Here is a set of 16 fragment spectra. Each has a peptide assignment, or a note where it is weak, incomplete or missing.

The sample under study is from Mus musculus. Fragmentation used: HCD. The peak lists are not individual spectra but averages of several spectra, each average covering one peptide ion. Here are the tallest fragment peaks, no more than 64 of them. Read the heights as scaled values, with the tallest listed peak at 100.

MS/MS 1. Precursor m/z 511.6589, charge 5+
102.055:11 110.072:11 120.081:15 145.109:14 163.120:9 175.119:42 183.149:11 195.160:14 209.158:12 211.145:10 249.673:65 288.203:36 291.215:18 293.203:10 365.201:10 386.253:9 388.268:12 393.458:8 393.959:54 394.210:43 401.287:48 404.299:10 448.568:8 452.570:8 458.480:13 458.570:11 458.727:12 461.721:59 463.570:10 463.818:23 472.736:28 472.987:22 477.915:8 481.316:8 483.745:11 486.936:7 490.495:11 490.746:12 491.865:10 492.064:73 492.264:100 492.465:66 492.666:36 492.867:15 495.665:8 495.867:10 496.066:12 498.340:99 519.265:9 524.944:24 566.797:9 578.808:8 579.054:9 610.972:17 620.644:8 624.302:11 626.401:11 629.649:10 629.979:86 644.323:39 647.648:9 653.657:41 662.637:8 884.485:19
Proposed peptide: (itraq4)-K(itraq4)VS(ph)WSGRDRDDEEGAPLLR (80%); else (itraq4)-K(itraq4)VSWS(ph)GRDRDDEEGAPLLR (15%)
Peak identities for the leading candidate:
102.055: immonium E
145.109: tag ion
175.119: y(1)
209.158: b(1)^2
249.673: y(4)^2
288.203: y(2)
293.203: b(3)-H3PO4^2
401.287: y(3)
481.316: y(4)-NH3
492.064: precursor-H3PO4^5
492.264: precursor-H3PO4^5 iso1
492.465: precursor-H3PO4^5 iso2
492.666: precursor-H3PO4^5 iso3
498.340: y(4)
519.265: b(10)^3
626.401: y(6)
662.637: b(14)^3
884.485: y(8)

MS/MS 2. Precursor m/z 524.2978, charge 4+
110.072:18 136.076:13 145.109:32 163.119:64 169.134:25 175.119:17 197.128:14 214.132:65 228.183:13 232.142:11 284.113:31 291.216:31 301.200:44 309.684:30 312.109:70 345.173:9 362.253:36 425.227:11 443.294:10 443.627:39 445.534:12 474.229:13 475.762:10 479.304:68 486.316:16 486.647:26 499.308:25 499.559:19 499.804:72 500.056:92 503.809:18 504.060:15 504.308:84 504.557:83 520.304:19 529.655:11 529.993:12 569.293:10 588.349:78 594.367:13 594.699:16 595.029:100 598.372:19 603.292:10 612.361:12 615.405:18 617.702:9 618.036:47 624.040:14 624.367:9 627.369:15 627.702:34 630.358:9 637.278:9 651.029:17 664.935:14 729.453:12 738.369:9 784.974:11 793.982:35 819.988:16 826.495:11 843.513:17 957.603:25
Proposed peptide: (itraq4)-S(ph)PVEEVK(itraq4)PK(itraq4)PEAK(itraq4) (99%)
Peak identities:
145.109: tag ion
169.134: internal PV-CO
197.128: internal PV
284.113: a(1)
291.216: y(1)
312.109: b(1)
362.253: y(2)
443.627: y(8)^3
479.304: y(6)^2
486.647: y(9)^3
499.308: internal K(itraq4)PE
499.804: precursor-H3PO4^4
500.056: precursor-H3PO4^4 iso1
520.304: b(7)-H3PO4^2
529.655: y(10)^3
529.993: y(10)^3 iso1
569.293: b(7)^2
588.349: y(4)
595.029: y(12)^3
598.372: internal EVK(itraq4)P
615.405: y(7)^2
630.358: internal EEVK(itraq4)
637.278: b(4)
664.935: y(8)^2
729.453: y(9)^2
784.974: y(10)-H2O^2
793.982: y(10)^2
843.513: y(11)^2
957.603: y(6)

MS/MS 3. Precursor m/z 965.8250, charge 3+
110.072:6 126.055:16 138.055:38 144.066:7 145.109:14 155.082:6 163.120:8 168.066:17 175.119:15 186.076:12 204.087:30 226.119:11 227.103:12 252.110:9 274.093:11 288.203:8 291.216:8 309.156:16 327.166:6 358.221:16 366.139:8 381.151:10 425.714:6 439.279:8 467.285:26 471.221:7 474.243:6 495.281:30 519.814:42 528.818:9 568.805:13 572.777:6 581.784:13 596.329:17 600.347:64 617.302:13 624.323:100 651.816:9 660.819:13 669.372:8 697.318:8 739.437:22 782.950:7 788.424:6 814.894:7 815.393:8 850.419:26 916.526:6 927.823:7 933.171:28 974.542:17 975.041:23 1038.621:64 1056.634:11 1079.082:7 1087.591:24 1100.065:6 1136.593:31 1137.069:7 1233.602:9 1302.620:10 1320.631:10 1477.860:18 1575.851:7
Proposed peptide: (itraq4)-VNHEPEPASGASPGATIPK(itraq4)S(ph)PSQLR (98%)
Peak identities:
110.072: immonium H
145.109: tag ion
155.082: internal PG
175.119: y(1)
226.119: internal PGA
227.103: internal EP
252.110: internal NH
288.203: y(2)
327.166: internal PGAT
358.221: b(2)
381.151: internal NHE
425.714: b(6)^2
467.285: a(3)
471.221: internal PASGAS
474.243: b(7)^2
495.281: b(3)
519.814: y(8)-H3PO4^2
568.805: y(8)^2
572.777: b(10)-H2O^2
581.784: b(10)^2
596.329: a(4)
600.347: y(5)
617.302: b(11)^2
624.323: b(4)
651.816: b(12)-H2O^2
660.819: b(12)^2
669.372: y(6)-H3PO4
739.437: y(13)-H3PO4^2
782.950: y(14)-H3PO4^2
788.424: y(13)^2
814.894: b(16)-H2O^2
815.393: b(16)-NH3^2
850.419: b(6)
933.171: precursor-H3PO4^3
974.542: y(19)-H3PO4^2
975.041: y(19)-H3PO4^2 iso1
1038.621: y(8)-H3PO4
1087.591: y(21)-H3PO4^2
1136.593: y(8)
1233.602: b(11)
1302.620: b(12)-H2O
1320.631: b(12)
1477.860: y(13)-H3PO4
1575.851: y(13)

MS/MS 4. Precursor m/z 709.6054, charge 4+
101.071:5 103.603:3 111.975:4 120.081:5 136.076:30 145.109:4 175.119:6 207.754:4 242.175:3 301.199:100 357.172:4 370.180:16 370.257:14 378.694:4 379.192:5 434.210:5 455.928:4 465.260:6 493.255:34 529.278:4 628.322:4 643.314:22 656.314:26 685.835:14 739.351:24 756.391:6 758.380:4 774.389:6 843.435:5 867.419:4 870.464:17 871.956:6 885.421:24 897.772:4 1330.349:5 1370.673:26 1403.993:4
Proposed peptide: (itraq4)-NSFYTQLPK(itraq4)PPS(ph)TYSLSSFFR (60%); else (itraq4)-NSFYTQLPK(itraq4)PPST(ph)YSLSSFFR (25%); else another sequence or form (15%)
Peak identities for the leading candidate:
101.071: immonium Q
120.081: immonium F
136.076: immonium Y
145.109: tag ion
175.119: y(1)
370.180: y(6)-NH3^2
370.257: internal PK(itraq4)
378.694: y(6)^2
465.260: a(3)
493.255: b(3)
628.322: a(4)
643.314: y(5)
656.314: b(4)
685.835: y(12)-H3PO4^2
739.351: b(5)-H2O
756.391: y(6)
843.435: y(7)
867.419: b(6)-H2O
870.464: y(14)-H3PO4^2
885.421: b(6)
1370.673: y(12)-H3PO4

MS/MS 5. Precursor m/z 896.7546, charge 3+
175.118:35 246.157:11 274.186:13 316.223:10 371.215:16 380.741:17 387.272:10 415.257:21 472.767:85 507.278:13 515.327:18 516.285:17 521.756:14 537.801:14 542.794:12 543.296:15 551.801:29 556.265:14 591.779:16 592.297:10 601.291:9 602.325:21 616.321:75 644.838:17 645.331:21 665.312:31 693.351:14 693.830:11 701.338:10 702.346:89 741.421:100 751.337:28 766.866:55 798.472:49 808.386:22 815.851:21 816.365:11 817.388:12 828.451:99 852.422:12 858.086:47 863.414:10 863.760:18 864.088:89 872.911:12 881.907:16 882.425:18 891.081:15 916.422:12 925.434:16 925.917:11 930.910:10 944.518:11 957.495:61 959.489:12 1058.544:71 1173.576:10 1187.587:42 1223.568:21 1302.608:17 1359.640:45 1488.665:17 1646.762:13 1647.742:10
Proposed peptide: (itraq4)-TLK(itraq4)ES(ph)DSAEGDETESPEQLVR (98%)
Peak identities:
175.118: y(1)
246.157: b(1)
274.186: y(2)
316.223: b(3)^2
371.215: y(6)^2
380.741: b(4)^2
387.272: y(3)
415.257: b(5)-H3PO4^2
472.767: b(6)-H3PO4^2
515.327: y(4)
516.285: b(7)-H3PO4^2
521.756: b(6)^2
551.801: b(8)-H3PO4^2
556.265: b(7)-H2O^2
591.779: b(8)-H2O^2
616.321: b(9)-H3PO4^2
644.838: b(10)-H3PO4^2
645.331: b(10)-H3PO4^2 iso1
665.312: b(9)^2
693.830: b(10)^2
702.346: b(11)-H3PO4^2
741.421: y(6)
751.337: b(11)^2
766.866: b(12)-H3PO4^2
815.851: b(12)^2
816.365: b(12)^2 iso1
817.388: b(13)-H3PO4^2
828.451: y(7)
864.088: precursor-H3PO4^3
881.907: b(14)-H3PO4^2
891.081: precursor-NH3^3
925.434: b(15)-H3PO4^2
930.910: b(14)^2
944.518: b(6)-H3PO4
957.495: y(8)
1058.544: y(9)
1187.587: y(10)
1302.608: y(11)
1359.640: y(12)
1488.665: y(13)
1646.762: y(15)
1647.742: y(15) iso1

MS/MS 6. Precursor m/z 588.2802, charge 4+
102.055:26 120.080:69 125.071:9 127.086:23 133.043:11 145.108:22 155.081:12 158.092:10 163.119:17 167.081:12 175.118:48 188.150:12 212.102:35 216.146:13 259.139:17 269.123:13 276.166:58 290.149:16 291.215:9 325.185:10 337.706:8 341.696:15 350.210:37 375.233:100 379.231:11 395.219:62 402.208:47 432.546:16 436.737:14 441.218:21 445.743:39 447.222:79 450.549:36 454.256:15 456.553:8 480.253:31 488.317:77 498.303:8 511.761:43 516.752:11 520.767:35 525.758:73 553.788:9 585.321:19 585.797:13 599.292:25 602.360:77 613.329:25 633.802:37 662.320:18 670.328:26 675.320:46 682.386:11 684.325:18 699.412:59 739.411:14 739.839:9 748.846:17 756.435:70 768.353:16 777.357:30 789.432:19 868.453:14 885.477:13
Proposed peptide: (itraq4)-AADK(itraq4)DTC(cam)FS(ph)TEGPNLVTR (80%); else (itraq4)-AADK(itraq4)DTC(cam)FST(ph)EGPNLVTR (10%); else (itraq4)-AADK(itraq4)DT(ph)C(cam)FSTEGPNLVTR (5%)
Peak identities for the leading candidate:
102.055: immonium E
120.080: immonium F
127.086: internal GP-CO
133.043: immonium C(cam)
145.108: tag ion
155.081: internal GP
158.092: y(1)-NH3
175.118: y(1)
188.150: a(1)
212.102: internal PN
216.146: b(1)
259.139: y(2)-NH3
269.123: internal GPN
276.166: y(2)
325.185: internal PNL
337.706: b(4)^2
341.696: y(6)-NH3^2
350.210: y(6)^2
375.233: y(3)
395.219: b(5)^2
402.208: b(3)
436.737: b(6)-H2O^2
445.743: b(6)^2
488.317: y(4)
516.752: b(7)-H2O^2
525.758: b(7)^2
599.292: b(8)^2
602.360: y(5)
633.802: b(9)-H3PO4^2
682.386: y(6)-NH3
684.325: b(10)-H3PO4^2
699.412: y(6)
739.411: y(7)-NH3
748.846: b(11)-H3PO4^2
756.435: y(7)
777.357: b(12)-H3PO4^2
789.432: b(5)
868.453: y(8)-NH3
885.477: y(8)

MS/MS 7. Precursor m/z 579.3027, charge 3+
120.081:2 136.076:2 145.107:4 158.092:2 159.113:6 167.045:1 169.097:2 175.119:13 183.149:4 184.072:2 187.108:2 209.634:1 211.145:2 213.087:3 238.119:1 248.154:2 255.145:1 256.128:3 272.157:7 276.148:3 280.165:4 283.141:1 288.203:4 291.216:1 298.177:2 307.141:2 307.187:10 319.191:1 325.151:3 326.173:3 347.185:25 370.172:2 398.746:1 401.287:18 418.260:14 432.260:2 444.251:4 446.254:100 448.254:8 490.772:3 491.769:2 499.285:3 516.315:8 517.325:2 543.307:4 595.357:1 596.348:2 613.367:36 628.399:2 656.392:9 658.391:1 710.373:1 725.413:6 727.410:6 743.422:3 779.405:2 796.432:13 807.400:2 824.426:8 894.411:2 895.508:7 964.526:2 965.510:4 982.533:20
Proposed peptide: (itraq4)-MAVPISVS(ph)NPDLLR (99%)
Peak identities:
145.107: tag ion
158.092: y(1)-NH3
159.113: internal SV-CO
169.097: internal SV-H2O
175.119: y(1)
183.149: internal PI-CO
187.108: internal SV
211.145: internal PI
213.087: internal PD
248.154: a(1)
276.148: b(1)
280.165: internal PIS-H2O
288.203: y(2)
298.177: internal PIS
307.187: y(5)^2
319.191: a(2)
326.173: internal PDL
347.185: b(2)
401.287: y(3)
418.260: a(3)
446.254: b(3)
448.254: y(8)-H3PO4^2
491.769: y(9)-H3PO4^2
499.285: y(4)-NH3
516.315: y(4)
517.325: y(4) iso1
543.307: b(4)
595.357: y(5)-H2O
613.367: y(5)
628.399: a(5)
656.392: b(5)
725.413: b(6)-H2O
727.410: y(6)
743.422: b(6)
796.432: y(7)-H3PO4
894.411: y(7)
895.508: y(8)-H3PO4
982.533: y(9)-H3PO4

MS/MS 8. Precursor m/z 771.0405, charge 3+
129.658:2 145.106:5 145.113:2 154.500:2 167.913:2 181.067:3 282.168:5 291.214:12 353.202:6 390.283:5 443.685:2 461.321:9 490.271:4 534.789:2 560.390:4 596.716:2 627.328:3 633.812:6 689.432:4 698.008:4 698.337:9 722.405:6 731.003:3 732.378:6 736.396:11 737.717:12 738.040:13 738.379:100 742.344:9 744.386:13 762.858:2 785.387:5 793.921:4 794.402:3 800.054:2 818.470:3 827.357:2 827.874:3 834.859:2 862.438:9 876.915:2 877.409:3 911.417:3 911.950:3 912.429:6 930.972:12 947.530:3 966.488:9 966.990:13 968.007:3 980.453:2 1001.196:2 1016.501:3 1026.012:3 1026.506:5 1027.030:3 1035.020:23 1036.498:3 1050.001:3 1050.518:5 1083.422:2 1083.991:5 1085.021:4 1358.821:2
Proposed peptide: (itraq4)-HAHHDLGRES(ph)EEEVAVK(itraq4) (99%)
Peak identities:
282.168: b(1)
291.214: y(1)
353.202: b(2)
390.283: y(2)
461.321: y(3)
490.271: b(3)
534.789: b(8)^2
560.390: y(4)
627.328: b(4)
633.812: b(10)-H3PO4^2
689.432: y(5)
698.337: b(11)-H3PO4^2
736.396: y(12)-H3PO4^2
738.379: precursor-H3PO4^3
742.344: b(5)
762.858: b(12)-H3PO4^2
785.387: y(12)^2
793.921: y(13)-H3PO4^2
818.470: y(6)
827.357: b(13)-H3PO4^2
862.438: y(14)-H3PO4^2
876.915: b(14)-H3PO4^2
877.409: b(14)-H3PO4^2 iso1
911.417: y(14)^2
912.429: b(7)
930.972: y(15)-H3PO4^2
947.530: y(7)
966.488: y(16)-H3PO4^2
966.990: y(16)-H3PO4^2 iso1
1016.501: y(8)-H3PO4
1050.518: b(8)-H2O

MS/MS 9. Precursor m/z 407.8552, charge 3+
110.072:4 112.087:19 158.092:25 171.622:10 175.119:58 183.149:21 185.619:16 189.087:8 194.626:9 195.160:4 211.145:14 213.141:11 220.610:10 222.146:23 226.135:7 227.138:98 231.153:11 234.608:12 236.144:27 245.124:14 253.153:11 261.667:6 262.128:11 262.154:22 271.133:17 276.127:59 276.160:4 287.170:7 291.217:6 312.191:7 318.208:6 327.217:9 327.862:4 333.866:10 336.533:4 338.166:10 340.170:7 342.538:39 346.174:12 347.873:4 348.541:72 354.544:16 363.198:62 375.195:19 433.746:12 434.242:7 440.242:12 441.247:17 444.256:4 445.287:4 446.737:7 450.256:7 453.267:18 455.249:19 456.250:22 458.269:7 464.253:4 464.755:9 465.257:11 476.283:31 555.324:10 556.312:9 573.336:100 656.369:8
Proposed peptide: (itraq4)-S(ph)RT(ph)PLTSR (99%)
Peak identities:
112.087: immonium R-NH3
158.092: y(1)-NH3
175.119: y(1)
183.149: internal PL-CO
185.619: b(2)-H3PO4^2
189.087: internal TS
211.145: internal PL
234.608: b(2)^2
245.124: y(2)-NH3
262.154: y(2)
276.127: b(3)-H3PO4^2
287.170: y(5)^2
312.191: internal PLT
346.174: y(3)-NH3
363.198: y(3)
375.195: precursor-H3PO4^3
458.269: y(4)-H2O
476.283: y(4)
555.324: y(5)-H2O
556.312: y(5)-NH3
573.336: y(5)
656.369: y(6)-H3PO4

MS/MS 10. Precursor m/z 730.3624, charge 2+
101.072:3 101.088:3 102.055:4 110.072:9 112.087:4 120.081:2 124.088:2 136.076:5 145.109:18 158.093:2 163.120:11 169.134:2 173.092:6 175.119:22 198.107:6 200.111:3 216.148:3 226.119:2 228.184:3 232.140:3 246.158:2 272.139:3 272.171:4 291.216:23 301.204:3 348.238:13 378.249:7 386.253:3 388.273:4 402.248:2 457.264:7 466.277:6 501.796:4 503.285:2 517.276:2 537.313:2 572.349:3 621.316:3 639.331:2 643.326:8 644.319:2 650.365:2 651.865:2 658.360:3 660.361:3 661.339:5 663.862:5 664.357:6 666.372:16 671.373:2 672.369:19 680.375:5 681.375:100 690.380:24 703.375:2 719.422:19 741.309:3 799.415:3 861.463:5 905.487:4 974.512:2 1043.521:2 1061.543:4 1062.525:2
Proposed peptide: (itraq4)-RSS(ph)ADFGLLNR (85%); else (itraq4)-RS(ph)SADFGLLNR (15%)
Peak identities for the leading candidate:
112.087: immonium R-NH3
120.081: immonium F
145.109: tag ion
158.093: y(1)-NH3
175.119: y(1)
272.139: y(2)-NH3
402.248: y(3)
457.264: b(3)-H3PO4
572.349: y(5)
681.375: precursor-H3PO4^2
719.422: y(6)
741.309: b(5)
905.487: y(8)
974.512: y(9)-H3PO4
1061.543: y(10)-H3PO4

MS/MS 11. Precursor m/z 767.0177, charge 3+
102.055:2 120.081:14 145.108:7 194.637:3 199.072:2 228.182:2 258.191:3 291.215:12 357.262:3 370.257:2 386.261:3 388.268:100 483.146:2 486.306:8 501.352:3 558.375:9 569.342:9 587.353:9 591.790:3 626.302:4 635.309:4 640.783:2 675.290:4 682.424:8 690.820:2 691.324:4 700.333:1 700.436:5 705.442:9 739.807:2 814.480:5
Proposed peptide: (itraq4)-IVETINS(ph)DS(ph)DSEFGIPK(itraq4) (65%); else (itraq4)-IVETINS(ph)DSDS(ph)EFGIPK(itraq4) (15%); else (itraq4)-IVETINSDS(ph)DS(ph)EFGIPK(itraq4) (15%)
Peak identities for the leading candidate:
102.055: immonium E
120.081: immonium F
145.108: tag ion
194.637: y(2)^2
258.191: b(1)
291.215: y(1)
357.262: b(2)
370.257: y(2)-H2O
388.268: y(2)
486.306: b(3)
501.352: y(3)
558.375: y(4)
569.342: b(4)-H2O
587.353: b(4)
682.424: b(5)-H2O
700.436: b(5)
705.442: y(5)
814.480: b(6)

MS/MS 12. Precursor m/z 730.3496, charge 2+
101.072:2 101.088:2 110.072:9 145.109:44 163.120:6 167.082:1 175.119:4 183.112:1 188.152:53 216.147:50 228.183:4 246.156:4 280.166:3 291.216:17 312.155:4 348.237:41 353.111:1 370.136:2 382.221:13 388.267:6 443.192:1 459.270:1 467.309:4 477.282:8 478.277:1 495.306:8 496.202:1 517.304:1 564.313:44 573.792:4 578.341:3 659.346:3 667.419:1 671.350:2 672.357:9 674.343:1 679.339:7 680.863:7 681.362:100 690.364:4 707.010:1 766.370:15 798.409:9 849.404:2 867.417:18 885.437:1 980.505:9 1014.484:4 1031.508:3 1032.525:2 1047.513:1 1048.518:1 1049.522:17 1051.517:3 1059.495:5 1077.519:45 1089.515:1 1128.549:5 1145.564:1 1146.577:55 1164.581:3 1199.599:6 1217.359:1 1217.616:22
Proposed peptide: (itraq4)-APS(ph)LTSDSEGK(itraq4) (99%)
Peak identities:
145.109: tag ion
188.152: a(1)
216.147: b(1)
291.216: y(1)
348.237: y(2)
382.221: b(3)-H3PO4
459.270: y(3)-H2O
477.282: y(3)
478.277: y(3) iso1
495.306: b(4)-H3PO4
564.313: y(4)
573.792: y(10)-H3PO4^2
679.339: y(5)
681.362: precursor-H3PO4^2
766.370: y(6)
798.409: b(7)-H3PO4
849.404: y(7)-H2O
867.417: y(7)
980.505: y(8)
1014.484: b(9)-H3PO4
1049.522: y(9)-H3PO4
1146.577: y(10)-H3PO4

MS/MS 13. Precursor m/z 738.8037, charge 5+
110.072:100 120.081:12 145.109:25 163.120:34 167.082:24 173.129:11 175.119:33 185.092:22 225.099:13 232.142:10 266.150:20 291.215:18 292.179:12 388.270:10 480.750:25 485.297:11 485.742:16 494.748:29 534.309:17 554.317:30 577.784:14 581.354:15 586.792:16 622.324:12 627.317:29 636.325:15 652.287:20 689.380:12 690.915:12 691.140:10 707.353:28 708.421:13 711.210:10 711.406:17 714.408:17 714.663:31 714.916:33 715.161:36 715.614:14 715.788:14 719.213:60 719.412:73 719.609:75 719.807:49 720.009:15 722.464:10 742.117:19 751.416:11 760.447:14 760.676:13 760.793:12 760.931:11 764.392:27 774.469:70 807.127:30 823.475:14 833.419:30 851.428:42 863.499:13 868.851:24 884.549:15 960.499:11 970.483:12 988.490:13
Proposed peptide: (itraq4)-FLETESHPSVPPPK(itraq4)LSVHGLK(itraq4)PLDS(ph)PGRR (85%); else another sequence or form (15%)
Peak identities:
110.072: immonium H
120.081: immonium F
145.109: tag ion
175.119: y(1)
292.179: b(1)
485.297: y(4)
485.742: b(7)-H2O^2
494.748: b(7)^2
534.309: b(3)
554.317: y(5)-H3PO4
577.784: b(9)-H2O^2
586.792: b(9)^2
627.317: b(10)-H2O^2
636.325: b(10)^2
652.287: y(5)
719.213: precursor-H3PO4^5
719.412: precursor-H3PO4^5 iso1
719.609: precursor-H3PO4^5 iso2
719.807: precursor-H3PO4^5 iso3
764.392: b(5)
807.127: y(19)^3
833.419: b(6)-H2O
851.428: b(6)
960.499: a(7)
970.483: b(7)-H2O
988.490: b(7)

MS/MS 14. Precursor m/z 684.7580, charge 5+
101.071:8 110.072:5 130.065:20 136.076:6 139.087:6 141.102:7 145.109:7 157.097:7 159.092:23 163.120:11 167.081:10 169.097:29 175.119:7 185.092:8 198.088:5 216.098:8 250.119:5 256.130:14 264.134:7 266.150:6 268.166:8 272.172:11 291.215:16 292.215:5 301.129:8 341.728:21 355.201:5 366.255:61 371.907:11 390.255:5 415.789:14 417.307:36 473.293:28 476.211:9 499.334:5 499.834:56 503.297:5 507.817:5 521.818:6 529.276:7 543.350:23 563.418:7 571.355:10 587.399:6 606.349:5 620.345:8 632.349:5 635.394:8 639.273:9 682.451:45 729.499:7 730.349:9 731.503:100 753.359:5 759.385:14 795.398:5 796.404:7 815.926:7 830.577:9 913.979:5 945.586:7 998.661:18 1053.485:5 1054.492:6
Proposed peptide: (itraq4)-K(itraq4)PPAPPS(ph)PVQSQS(ph)PSTNWSPAVPAK(itraq4)K(itraq4) (55%); else (itraq4)-K(itraq4)PPAPPS(ph)PVQSQSPS(ph)TNWSPAVPAK(itraq4)K(itraq4) (15%); else (itraq4)-K(itraq4)PPAPPS(ph)PVQS(ph)QSPSTNWSPAVPAK(itraq4)K(itraq4) (15%); else (itraq4)-K(itraq4)PPAPPS(ph)PVQSQSPST(ph)NWSPAVPAK(itraq4)K(itraq4) (5%)
Peak identities for the leading candidate:
101.071: immonium Q
141.102: internal PA-CO
145.109: tag ion
157.097: internal PS-CO
159.092: immonium W
167.081: internal PS-H2O
169.097: internal PA
185.092: internal PS
198.088: internal QS-H2O
216.098: internal QS
256.130: internal SPA
266.150: internal PPA
268.166: internal PAV
291.215: y(1)
292.215: y(1) iso1
301.129: internal NW
341.728: b(4)^2
355.201: internal SPAV
366.255: y(4)^2
390.255: b(5)^2
415.789: y(5)^2
417.307: b(1)
473.293: b(7)-H3PO4^2
499.834: y(7)^2
521.818: b(8)-H3PO4^2
543.350: y(8)^2
563.418: y(2)
571.355: b(9)-H3PO4^2
620.345: b(9)^2
682.451: b(4)
731.503: y(4)
830.577: y(5)
945.586: b(7)-H3PO4
998.661: y(7)

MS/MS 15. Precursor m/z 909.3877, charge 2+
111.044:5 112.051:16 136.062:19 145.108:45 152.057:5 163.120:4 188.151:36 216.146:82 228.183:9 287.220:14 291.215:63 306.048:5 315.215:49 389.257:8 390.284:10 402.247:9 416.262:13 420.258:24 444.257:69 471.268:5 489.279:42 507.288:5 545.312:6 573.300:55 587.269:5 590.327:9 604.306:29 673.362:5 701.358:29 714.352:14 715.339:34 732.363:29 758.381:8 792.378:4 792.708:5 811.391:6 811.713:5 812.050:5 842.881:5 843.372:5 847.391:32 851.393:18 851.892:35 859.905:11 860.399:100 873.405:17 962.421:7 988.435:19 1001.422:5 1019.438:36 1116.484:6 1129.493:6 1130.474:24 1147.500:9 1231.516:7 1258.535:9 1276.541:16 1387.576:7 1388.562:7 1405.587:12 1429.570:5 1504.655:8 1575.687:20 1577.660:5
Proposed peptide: (itraq4)-AVEEQGDDQDS(ph)EK(itraq4) (99%)
Peak identities:
145.108: tag ion
188.151: a(1)
216.146: b(1)
287.220: a(2)
291.215: y(1)
315.215: b(2)
402.247: y(2)-H2O
416.262: a(3)
420.258: y(2)
444.257: b(3)
489.279: y(3)-H3PO4
545.312: a(4)
573.300: b(4)
604.306: y(4)-H3PO4
673.362: a(5)
701.358: b(5)
732.363: y(5)-H3PO4
758.381: b(6)
847.391: y(6)-H3PO4
860.399: precursor-H3PO4^2
873.405: b(7)
962.421: y(7)-H3PO4
988.435: b(8)
1019.438: y(8)-H3PO4
1116.484: b(9)
1147.500: y(9)-H3PO4
1231.516: b(10)
1276.541: y(10)-H3PO4
1405.587: y(11)-H3PO4
1504.655: y(12)-H3PO4

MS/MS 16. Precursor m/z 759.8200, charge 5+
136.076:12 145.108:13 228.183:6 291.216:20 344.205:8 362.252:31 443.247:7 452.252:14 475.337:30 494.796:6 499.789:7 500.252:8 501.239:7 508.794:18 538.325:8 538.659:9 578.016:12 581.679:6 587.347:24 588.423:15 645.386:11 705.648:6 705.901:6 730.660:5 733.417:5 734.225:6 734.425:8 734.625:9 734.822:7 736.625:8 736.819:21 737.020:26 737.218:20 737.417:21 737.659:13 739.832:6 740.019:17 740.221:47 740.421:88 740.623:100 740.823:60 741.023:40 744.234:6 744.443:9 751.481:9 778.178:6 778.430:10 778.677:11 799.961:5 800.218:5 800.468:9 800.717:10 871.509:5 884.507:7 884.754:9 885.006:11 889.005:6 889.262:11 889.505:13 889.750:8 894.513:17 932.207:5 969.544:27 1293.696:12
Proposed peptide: (itraq4)-AGAS(ph)SMK(itraq4)LPLNK(itraq4)FPGFAK(itraq4)PGMEQYLLAK(itraq4) (55%); else (itraq4)-AGASS(ph)MK(itraq4)LPLNK(itraq4)FPGFAK(itraq4)PGMEQYLLAK(itraq4) (35%)
Peak identities for the leading candidate:
136.076: immonium Y
145.108: tag ion
291.216: y(1)
344.205: b(3)
362.252: y(2)
452.252: b(7)-H3PO4^2
475.337: y(3)
501.239: b(7)^2
508.794: b(8)-H3PO4^2
588.423: y(4)
645.386: internal PGFAK(itraq4)
740.221: precursor-H3PO4^5
740.421: precursor-H3PO4^5 iso1
740.623: precursor-H3PO4^5 iso2
740.823: precursor-H3PO4^5 iso3
744.443: internal PLNK(itraq4)F
751.481: y(5)
894.513: y(20)^3
932.207: y(21)^3
969.544: y(15)^2
1293.696: y(10)